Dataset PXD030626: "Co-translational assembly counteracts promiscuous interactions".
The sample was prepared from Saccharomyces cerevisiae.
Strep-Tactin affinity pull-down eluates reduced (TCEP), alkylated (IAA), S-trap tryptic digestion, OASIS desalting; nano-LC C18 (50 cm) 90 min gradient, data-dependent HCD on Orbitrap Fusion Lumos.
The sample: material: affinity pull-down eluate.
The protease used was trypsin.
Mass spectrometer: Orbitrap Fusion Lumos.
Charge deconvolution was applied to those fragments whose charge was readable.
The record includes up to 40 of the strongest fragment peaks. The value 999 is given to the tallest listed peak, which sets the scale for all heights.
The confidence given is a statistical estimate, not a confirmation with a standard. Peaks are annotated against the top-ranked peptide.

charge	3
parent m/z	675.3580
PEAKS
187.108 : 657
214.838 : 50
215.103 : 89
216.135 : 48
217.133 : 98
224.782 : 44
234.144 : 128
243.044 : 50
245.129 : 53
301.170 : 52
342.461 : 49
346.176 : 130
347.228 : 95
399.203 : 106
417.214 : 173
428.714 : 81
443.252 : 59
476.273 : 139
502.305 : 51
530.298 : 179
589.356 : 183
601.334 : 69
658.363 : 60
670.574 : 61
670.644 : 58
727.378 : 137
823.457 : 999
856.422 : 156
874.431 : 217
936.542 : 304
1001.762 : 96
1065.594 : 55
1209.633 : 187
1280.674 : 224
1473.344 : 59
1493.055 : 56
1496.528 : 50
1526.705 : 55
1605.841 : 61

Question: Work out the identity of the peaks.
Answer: 187.108 -> a2, 215.103 -> b2, 216.135 -> y2-H2O, 217.133 -> PF-CO internal, 234.144 -> y2, 245.129 -> PF internal, 346.176 -> PFT internal, 347.228 -> y3, 417.214 -> PFTA internal, 443.252 -> SLEL internal, 476.273 -> y4, 530.298 -> PFTAI internal, 589.356 -> y5, 601.334 -> PFTAIA internal, 823.457 -> y7, 936.542 -> y8, 1065.594 -> y9, 1209.633 -> y11, 1280.674 -> y12

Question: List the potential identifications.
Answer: DVPFTAIAGSEIFSLELSK
Estimated probability: 99%

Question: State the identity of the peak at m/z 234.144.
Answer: The peak at m/z 234.144 is y2: the last 2 residues (SK), charge 1+.

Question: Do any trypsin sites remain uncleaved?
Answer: It has none.

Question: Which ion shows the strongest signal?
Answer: m/z 823.457: y7, the last 7 residues (FSLELSK), charge 1+.

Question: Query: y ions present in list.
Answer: y2, y3, y4, y5, y7, y8, y9, y11 and y12.